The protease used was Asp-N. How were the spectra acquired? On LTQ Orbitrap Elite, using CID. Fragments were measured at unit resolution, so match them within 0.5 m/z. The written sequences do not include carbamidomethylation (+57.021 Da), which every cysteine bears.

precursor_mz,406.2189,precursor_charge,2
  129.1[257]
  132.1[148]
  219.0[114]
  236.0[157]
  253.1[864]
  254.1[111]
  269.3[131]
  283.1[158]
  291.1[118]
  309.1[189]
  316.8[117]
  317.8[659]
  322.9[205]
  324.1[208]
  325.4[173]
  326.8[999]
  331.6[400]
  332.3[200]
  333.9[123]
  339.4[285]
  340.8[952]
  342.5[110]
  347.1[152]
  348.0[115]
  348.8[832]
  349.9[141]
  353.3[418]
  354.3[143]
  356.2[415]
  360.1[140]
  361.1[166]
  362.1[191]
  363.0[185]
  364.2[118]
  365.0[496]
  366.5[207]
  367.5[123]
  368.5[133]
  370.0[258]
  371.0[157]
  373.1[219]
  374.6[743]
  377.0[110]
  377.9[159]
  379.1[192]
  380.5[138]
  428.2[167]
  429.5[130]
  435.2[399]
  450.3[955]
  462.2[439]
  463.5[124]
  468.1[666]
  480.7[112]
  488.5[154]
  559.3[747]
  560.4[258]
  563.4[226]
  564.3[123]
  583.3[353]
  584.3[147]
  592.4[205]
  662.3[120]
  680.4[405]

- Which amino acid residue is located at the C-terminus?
  Leucine or isoleucine, symbol L/I.

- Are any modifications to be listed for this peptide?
  Negative.

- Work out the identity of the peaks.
  132.1 y1, 360.1 y3, 488.5 y4, 559.3 y5, 348.8 y6^2+, 253.1 b2, 324.1 b3, 680.4 b6, 340.8 b6^2+, 662.3 b6-H2O, 560.4 y5 13C

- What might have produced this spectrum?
  DHAKEVL (confidence 99%)